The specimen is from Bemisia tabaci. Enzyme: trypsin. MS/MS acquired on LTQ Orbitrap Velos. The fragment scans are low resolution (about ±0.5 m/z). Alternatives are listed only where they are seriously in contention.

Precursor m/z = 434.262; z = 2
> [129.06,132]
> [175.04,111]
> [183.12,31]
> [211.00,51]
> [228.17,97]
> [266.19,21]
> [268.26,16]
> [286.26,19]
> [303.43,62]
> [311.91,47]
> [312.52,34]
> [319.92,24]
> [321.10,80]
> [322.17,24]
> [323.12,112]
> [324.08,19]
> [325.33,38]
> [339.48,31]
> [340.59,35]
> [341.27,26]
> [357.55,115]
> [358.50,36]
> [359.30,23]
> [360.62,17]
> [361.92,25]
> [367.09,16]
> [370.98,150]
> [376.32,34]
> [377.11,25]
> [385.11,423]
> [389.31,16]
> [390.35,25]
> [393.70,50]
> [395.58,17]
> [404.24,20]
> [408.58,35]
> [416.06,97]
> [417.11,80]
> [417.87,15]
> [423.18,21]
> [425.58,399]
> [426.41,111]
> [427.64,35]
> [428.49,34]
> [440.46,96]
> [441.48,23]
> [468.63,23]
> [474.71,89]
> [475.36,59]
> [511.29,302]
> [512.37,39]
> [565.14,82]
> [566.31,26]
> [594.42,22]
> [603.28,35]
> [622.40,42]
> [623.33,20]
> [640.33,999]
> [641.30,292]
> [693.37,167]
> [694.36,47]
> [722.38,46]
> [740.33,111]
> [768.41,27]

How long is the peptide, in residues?
The peptide is 7 residues long.

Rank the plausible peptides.
1. VKEAHKR (99%)

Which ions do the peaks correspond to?
y1 175.04
b2-NH3 211.00
b2 228.17
y6^2+ 385.11
y3-NH3 423.18
precursor-H2O^2+ 425.58
y3 440.46
y3 isotope 441.48
y4 511.29
y4 isotope 512.37
b5 565.14
b5 isotope 566.31
y5-H2O 622.40
y5 640.33
y5 isotope 641.30
b6 693.37
b6 isotope 694.36
y6 768.41

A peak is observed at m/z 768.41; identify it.
Ion: y6. m/z: 768.41. Corresponds to the last 6 residues (KEAHKR), charge 1+.

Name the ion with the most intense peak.
That peak, m/z 640.33, is y5: the last 5 residues (EAHKR), charge 1+.

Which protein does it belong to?
J domain-containing protein (BEMITA_LOCUS7644, A0A9P0C8T2), residues 81 to 87.

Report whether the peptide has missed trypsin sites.
missed=2; after K2 and K6.